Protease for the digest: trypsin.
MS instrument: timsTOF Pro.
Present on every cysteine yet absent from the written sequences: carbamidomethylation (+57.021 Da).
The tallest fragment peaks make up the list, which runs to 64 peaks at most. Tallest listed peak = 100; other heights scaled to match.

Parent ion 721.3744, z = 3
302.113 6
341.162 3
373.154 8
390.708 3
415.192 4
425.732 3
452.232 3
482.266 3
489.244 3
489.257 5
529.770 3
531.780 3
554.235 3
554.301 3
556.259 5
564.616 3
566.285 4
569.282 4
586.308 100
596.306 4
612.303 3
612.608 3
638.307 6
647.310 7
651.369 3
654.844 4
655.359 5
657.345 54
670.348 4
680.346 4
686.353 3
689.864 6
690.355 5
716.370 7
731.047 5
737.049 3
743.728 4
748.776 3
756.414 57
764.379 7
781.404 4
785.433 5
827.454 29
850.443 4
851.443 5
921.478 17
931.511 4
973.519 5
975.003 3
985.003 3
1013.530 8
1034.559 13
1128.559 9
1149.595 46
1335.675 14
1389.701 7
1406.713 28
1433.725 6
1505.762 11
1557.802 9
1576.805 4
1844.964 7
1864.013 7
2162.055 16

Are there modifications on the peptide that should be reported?
No modifications to list.

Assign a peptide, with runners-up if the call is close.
{"TLHQGIEAALDWAVAPQWR": 0.99}

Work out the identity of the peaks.
* 302.113 = internal DW
* 425.732 = b(8)²⁺
* 452.232 = b(9)-H2O²⁺
* 489.257 = y(3)
* 566.285 = b(11)-H2O²⁺
* 569.282 = y(4)-NH3
* 586.308 = y(4)
* 657.345 = y(5)
* 756.414 = y(6)
* 827.454 = y(7)
* 850.443 = b(8)
* 851.443 = b(8)+i
* 921.478 = b(9)
* 1013.530 = y(8)
* 1034.559 = b(10)
* 1128.559 = y(9)
* 1149.595 = b(11)
* 1335.675 = b(12)
* 1389.701 = b(13)-NH3
* 1406.713 = b(13)
* 1505.762 = b(14)
* 1576.805 = b(15)

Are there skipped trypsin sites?
None.

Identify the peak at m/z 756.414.
m/z 756.414: y(6), the last 6 residues (VAPQWR), charge 1+.

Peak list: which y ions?
y3, y4, y5, y6, y7, y8 and y9.